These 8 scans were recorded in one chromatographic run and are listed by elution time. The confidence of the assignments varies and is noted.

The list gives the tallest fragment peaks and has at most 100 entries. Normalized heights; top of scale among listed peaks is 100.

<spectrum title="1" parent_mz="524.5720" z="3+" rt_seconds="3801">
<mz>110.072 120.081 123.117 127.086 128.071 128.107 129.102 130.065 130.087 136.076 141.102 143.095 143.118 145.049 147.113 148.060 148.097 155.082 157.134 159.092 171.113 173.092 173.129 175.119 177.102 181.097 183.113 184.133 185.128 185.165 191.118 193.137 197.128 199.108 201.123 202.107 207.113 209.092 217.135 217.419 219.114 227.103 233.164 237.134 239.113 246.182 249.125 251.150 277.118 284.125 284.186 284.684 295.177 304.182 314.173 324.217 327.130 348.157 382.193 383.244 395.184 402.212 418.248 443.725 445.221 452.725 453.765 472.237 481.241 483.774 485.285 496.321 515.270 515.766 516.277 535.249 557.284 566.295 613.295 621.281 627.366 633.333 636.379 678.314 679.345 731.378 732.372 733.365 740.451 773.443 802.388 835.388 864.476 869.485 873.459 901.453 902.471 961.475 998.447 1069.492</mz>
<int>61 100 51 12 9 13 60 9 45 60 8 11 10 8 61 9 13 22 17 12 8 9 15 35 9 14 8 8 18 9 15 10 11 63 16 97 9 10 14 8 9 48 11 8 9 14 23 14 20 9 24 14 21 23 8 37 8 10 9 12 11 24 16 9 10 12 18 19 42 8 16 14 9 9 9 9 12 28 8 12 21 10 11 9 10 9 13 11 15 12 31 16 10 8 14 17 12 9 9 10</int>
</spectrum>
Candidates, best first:
  (+26)-EAFEAYSDHTTFK: 0.65
  something unlisted: 0.35
Fragment ions:
110.072	Imm-H
120.081	Imm-F
128.071	a_1
129.102	y_1-H2O
130.087	y_1-NH3
136.076	Imm-Y
147.113	y_1
199.108	a_2
209.092	b_2-H2O
227.103	b_2
348.157	AFE internal
535.249	y_9^2+
633.333	y_5
835.388	y_7
998.447	y_8
1069.492	y_9

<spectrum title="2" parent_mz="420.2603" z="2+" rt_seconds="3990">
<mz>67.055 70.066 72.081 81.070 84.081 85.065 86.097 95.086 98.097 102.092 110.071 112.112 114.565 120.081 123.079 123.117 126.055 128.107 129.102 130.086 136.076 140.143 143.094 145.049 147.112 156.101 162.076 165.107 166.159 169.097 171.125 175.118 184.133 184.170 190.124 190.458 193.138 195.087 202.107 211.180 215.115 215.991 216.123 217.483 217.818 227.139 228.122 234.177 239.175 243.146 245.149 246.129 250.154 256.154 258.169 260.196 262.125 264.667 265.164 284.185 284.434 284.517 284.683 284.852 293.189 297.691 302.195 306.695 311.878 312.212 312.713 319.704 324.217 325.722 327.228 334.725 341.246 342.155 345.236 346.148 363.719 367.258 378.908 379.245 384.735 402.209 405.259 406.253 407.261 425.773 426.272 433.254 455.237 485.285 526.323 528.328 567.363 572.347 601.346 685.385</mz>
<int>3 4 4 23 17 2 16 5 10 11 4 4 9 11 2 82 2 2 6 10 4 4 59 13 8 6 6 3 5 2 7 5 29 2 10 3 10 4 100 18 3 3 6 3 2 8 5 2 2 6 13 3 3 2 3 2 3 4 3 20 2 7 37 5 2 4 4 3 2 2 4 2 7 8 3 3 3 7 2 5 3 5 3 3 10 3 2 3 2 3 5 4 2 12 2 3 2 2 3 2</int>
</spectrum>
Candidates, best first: unassigned

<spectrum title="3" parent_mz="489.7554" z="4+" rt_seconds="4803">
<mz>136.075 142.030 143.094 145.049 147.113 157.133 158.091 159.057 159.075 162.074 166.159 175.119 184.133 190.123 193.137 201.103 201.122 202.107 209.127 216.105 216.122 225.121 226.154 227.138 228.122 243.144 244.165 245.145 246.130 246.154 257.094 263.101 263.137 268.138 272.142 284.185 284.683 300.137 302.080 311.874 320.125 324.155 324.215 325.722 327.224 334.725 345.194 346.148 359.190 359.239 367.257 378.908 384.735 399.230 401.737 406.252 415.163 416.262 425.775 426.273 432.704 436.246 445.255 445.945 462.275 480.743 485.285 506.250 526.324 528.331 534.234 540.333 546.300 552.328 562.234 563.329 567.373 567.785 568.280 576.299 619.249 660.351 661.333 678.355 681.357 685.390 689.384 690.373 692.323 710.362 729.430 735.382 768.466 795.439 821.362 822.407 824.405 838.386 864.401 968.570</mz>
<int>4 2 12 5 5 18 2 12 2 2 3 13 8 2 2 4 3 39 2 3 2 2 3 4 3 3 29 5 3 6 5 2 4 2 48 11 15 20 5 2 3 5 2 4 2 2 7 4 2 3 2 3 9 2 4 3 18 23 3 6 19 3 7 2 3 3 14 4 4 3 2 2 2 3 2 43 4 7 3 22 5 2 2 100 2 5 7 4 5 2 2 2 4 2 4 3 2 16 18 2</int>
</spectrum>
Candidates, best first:
  (cam)-QRPIHLSFDIDAFDPK: 0.25
  QRPIH(cam)LSFDIDAFDPK: 0.10
  something unlisted: 0.65
Too few site-determining ions to place the modification firmly.
Fragment ions (best match):
147.113	y_1
158.091	a_1
226.154	y_2-H2O
227.138	y_2-NH3
244.165	y_2
345.194	b_5^2+
359.190	y_3
401.737	b_6^2+
436.246	b_7-H2O^2+
445.255	b_7^2+
552.328	b_4
567.785	b_9-NH3^2+
576.299	b_9^2+
681.357	b_11-H2O^2+
689.384	b_5
692.323	y_6

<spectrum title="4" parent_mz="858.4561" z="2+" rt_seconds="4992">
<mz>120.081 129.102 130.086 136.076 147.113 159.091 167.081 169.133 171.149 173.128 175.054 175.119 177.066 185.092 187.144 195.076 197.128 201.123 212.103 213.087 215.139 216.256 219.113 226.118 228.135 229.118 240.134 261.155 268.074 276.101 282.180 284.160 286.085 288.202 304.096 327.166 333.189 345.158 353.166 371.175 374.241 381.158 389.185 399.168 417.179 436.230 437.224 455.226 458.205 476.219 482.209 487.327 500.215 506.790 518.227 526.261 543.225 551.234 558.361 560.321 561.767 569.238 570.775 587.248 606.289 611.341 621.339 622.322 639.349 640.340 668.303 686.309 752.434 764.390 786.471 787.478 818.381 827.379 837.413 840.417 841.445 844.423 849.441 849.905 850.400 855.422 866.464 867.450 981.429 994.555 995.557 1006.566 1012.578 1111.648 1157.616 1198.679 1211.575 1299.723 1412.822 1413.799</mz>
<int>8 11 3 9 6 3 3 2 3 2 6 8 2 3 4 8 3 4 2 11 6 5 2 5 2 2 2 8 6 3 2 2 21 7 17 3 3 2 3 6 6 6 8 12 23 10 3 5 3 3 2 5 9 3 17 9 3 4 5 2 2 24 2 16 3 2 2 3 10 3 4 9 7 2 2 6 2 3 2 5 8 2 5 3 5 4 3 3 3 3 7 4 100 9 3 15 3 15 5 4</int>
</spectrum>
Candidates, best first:
  (ac)-C(cam)TLTSVPQTQALLNK: 0.90
PTMs: acetylation on the N-terminus and carbamidomethylation on C1
Theoretical neutral mass: 1714.8924 Da
Explained intensity: 60%
From protein: Protein transport protein Sec24A (Sec24a, Q3U2P1)
Residues: 385-399
Fragment ions:
129.102	y_1-H2O
130.086	y_1-NH3
147.113	y_1
169.133	VP-CO internal
175.054	a_1
187.144	TL-CO internal
197.128	VP internal
215.139	TL internal
226.118	PQ internal
228.135	LN internal
261.155	y_2
276.101	a_2
284.160	SVP internal
286.085	b_2-H2O
304.096	b_2
327.166	PQT internal
374.241	y_3
389.185	a_3
399.168	b_3-H2O
417.179	b_3
455.226	PQTQ internal
487.327	y_4
500.215	b_4-H2O
506.790	y_9^2+
518.227	b_4
526.261	PQTQA internal
558.361	y_5
587.248	b_5-H2O
639.349	PQTQAL internal
686.309	b_6-H2O
849.441	prec-H2O^2+
995.557	y_9-NH3
1012.578	y_9
1111.648	y_10
1198.679	y_11
1211.575	b_11-H2O
1299.723	y_12
1412.822	y_13

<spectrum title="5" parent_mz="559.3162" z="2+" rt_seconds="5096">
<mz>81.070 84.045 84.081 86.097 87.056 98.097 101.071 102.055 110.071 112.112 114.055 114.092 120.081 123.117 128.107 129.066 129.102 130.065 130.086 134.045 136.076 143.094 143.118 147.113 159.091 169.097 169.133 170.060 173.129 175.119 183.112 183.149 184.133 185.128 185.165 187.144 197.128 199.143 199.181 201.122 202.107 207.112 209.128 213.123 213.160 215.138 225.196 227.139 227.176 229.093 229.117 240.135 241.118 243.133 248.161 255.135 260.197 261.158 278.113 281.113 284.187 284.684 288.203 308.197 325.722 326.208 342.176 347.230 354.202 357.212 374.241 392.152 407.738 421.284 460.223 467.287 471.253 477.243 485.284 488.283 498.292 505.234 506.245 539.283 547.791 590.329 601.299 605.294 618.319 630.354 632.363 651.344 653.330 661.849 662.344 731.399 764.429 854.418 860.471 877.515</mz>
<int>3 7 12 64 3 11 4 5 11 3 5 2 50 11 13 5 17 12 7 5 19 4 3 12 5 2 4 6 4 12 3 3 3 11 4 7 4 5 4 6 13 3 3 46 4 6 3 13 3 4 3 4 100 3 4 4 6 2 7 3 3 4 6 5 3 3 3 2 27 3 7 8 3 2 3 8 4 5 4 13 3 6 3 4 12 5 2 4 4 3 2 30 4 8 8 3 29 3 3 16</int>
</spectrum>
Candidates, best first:
  (+26)-VDILYNNIK: 0.85
  something unlisted: 0.15
PTMs: an acetaldehyde adduct on the N-terminus
Theoretical neutral mass: 1116.6179 Da
Explained intensity: 54%
Fragment ions:
84.081	Imm-K-NH3
86.097	Imm-L/I
87.056	Imm-N
98.097	a_1
129.102	y_1-H2O
130.086	y_1-NH3
136.076	Imm-Y
147.113	y_1
199.181	IL-CO internal
201.122	DI-CO internal
213.123	a_2
227.176	IL internal
229.093	NN internal
229.117	DI internal
241.118	b_2
260.197	y_2
278.113	YN internal
326.208	a_3
342.176	NNI internal
354.202	b_3
357.212	y_3-NH3
374.241	y_3
467.287	b_4
471.253	y_4-NH3
488.283	y_4
630.354	b_5
651.344	y_5
764.429	y_6
877.515	y_7

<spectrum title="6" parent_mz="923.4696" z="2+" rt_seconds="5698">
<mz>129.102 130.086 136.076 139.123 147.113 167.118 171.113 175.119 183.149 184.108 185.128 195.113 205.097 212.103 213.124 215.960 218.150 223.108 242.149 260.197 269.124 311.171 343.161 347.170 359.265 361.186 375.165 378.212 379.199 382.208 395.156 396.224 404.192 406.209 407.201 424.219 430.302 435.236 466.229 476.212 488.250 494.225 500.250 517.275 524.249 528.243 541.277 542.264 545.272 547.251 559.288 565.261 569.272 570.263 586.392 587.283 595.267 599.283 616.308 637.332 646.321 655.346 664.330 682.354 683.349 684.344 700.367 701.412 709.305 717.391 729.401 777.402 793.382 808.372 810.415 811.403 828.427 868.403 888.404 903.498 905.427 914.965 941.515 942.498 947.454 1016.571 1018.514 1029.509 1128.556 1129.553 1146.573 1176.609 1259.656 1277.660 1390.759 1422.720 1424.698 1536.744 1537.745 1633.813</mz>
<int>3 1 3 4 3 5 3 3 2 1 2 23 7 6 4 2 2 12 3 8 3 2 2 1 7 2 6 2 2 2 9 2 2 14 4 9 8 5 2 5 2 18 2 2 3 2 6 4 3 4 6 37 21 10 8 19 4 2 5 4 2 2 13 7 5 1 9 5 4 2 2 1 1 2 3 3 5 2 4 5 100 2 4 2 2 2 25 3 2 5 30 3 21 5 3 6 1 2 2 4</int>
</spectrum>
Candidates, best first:
  (ac)-LGPNYLQIPVNC(cam)PYR: 0.30
  something unlisted: 0.70
Fragment ions:
136.076	Imm-Y
175.119	y_1
184.108	PN-CO internal
185.128	a_2
195.113	b_2-H2O
212.103	PN internal
213.124	b_2
242.149	LQ internal
269.124	GPN internal
311.171	PVN internal
375.165	PNY internal
396.224	a_4
406.209	b_4-H2O
424.219	b_4
435.236	y_3
488.250	PNYL internal
559.288	a_5
569.272	b_5-H2O
587.283	b_5
595.267	y_4
616.308	PNYLQ internal
682.354	b_6-H2O
700.367	b_6
709.305	y_5
808.372	y_6
810.415	b_7-H2O
811.403	b_7-NH3
828.427	b_7
888.404	y_7-NH3
905.427	y_7
914.965	prec-NH3^2+
941.515	b_8
1018.514	y_8
1129.553	y_9-NH3
1146.573	y_9
1259.656	y_10
1422.720	y_11
1633.813	y_13

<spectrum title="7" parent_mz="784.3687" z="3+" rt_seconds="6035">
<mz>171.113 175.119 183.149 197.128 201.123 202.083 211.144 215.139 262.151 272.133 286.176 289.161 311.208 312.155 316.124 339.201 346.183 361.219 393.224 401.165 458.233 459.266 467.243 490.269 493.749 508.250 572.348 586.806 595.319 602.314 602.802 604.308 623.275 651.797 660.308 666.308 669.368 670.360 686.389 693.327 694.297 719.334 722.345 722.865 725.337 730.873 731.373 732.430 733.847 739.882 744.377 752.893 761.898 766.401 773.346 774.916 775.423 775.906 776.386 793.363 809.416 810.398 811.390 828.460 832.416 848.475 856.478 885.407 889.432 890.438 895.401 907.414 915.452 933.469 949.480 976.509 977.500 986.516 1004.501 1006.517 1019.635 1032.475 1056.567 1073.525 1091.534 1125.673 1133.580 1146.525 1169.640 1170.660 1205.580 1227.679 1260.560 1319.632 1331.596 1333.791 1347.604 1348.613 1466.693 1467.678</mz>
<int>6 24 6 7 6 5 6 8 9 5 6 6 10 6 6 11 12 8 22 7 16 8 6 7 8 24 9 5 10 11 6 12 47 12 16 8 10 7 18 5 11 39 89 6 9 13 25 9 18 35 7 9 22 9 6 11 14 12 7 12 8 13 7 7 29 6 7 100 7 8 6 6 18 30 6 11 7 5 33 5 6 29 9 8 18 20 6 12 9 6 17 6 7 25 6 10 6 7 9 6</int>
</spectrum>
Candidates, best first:
  (ac)-REYLDLTASNNFYVDDFAR: 0.35
  something unlisted: 0.65
Fragment ions:
175.119	y_1
197.128	LT-H2O internal
202.083	SN internal
215.139	LT internal
286.176	LTA internal
316.124	SNN internal
393.224	y_3
458.233	b_7-H2O^2+
493.749	b_8-H2O^2+
508.250	y_4
604.308	b_4
623.275	y_5
651.797	b_11-NH3^2+
660.308	b_11^2+
719.334	b_5
722.345	y_6
725.337	b_12-NH3^2+
733.847	b_12^2+
832.416	b_6
885.407	y_7
915.452	b_7-H2O
933.469	b_7
976.509	a_8
1004.501	b_8
1032.475	y_8
1073.525	b_9-H2O
1091.534	b_9
1146.525	y_9
1205.580	b_10
1260.560	y_10
1347.604	y_11
1348.613	y_11 M+1
1466.693	b_12

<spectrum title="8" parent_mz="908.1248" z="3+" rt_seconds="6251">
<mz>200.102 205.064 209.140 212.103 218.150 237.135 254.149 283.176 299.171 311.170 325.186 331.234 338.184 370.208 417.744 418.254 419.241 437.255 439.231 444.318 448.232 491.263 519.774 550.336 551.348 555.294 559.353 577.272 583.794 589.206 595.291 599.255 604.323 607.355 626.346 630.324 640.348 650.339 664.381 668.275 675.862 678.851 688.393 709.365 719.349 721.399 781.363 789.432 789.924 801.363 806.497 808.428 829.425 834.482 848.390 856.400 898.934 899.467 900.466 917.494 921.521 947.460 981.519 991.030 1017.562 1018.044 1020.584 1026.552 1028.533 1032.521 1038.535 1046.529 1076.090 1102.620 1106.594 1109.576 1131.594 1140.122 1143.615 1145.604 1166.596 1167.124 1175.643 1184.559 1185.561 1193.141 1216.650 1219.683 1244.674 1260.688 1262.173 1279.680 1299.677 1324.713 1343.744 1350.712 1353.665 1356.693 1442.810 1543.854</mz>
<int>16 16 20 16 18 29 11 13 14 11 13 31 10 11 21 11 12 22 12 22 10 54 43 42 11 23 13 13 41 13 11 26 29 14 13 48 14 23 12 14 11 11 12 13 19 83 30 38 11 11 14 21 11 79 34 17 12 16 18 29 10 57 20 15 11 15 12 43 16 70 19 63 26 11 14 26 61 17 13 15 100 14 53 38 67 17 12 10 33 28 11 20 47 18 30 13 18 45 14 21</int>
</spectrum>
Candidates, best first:
  (+26)-IGQNC(cam)SIGPNVSLGPGVVVEDGVC(cam)IR: 0.85
  something unlisted: 0.15
PTMs: an acetaldehyde adduct on the N-terminus, carbamidomethylation on C5 and carbamidomethylation on C24
Theoretical neutral mass: 2721.3578 Da
Explained intensity: 19%
From protein: Mannose-1-phosphate guanylyltransferase catalytic subunit beta (Gmppb, Q8BTZ7)
Residues: 262-287
Fragment ions:
325.186	b_3
439.231	b_4
448.232	y_3
599.255	b_5
604.323	y_5
650.339	y_12^2+
668.275	b_6-H2O
678.851	y_13^2+
719.349	y_6
781.363	b_7-H2O
848.390	y_7
856.400	b_8
947.460	y_8
1046.529	y_9
1145.604	y_10
1299.677	y_12
1356.693	y_13

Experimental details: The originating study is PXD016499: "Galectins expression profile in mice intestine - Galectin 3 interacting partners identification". Biological source: Mus musculus. The study asks whether glycolipid- and galectin-driven (GL-Lect) endocytosis operates in mouse intestinal enterocytes. Galectins in jejunum enterocyte lysates were enriched with lactose beads and identified by MS. His-tagged galectin-3 bound to jejunum (versus PBS alone) was pulled down with Ni-NTA to identify its binding partners. Jejunum enterocyte lysates (Triton X-100/NP40); lactose-agarose pull-down with on-bead trypsin/LysC digestion, or Gal3-His Ni-NTA pull-down, SDS-PAGE band, in-gel digestion, StageTip desalting; nanoLC-MS/MS on Q Exactive HF-X or Orbitrap Fusion. Sample details: strain: C57BL/6; material: jejunum enterocytes. The sample was digested using trypsin. Fragmented by HCD.